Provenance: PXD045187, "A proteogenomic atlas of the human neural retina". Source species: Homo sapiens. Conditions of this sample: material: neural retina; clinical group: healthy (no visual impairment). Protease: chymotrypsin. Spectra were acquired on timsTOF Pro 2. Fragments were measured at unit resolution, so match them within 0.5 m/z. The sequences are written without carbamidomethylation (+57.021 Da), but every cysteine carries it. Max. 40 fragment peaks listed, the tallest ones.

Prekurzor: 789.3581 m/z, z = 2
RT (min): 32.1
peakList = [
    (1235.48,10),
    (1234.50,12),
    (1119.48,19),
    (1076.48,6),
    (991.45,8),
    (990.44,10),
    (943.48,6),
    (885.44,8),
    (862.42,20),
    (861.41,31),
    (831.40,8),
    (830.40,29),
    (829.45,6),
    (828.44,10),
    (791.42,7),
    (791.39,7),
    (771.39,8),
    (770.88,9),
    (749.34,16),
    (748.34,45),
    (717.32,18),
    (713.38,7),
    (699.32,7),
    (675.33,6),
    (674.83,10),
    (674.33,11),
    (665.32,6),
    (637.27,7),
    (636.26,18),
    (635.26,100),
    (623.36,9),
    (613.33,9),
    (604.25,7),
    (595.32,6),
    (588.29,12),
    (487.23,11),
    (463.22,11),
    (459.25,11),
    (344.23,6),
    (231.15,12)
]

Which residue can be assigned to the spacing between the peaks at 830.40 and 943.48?
Measured gap 113.08 versus residue mass 113.08: a match to leucine or isoleucine (L/I).

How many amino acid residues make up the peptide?
14 residues.

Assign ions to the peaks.
y4 (463.22), y6 +GD (635.26), y7 +L (748.34), y8 +L (861.41), y9 +E (990.44), y10 +E (1119.48), y11 +D (1234.50), y12++ +I (674.33), b2 +MV (231.15), b3 +I (344.23), b4 +D (459.25), b5 +E (588.29), b6 +E (717.32), b7 +L (830.40), b8 +L (943.48), y12-H2O++ (665.32), b6-H2O (699.32), y6 M+1 (636.26), y7 M+1 (749.34), b7 M+1 (831.40), y8 M+1 (862.42), y11 M+1 (1235.48)

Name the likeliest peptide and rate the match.
MVIDEELLGDGHSY
Certainty: 99%

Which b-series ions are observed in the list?
b2, b3, b4, b5, b6, b7 and b8.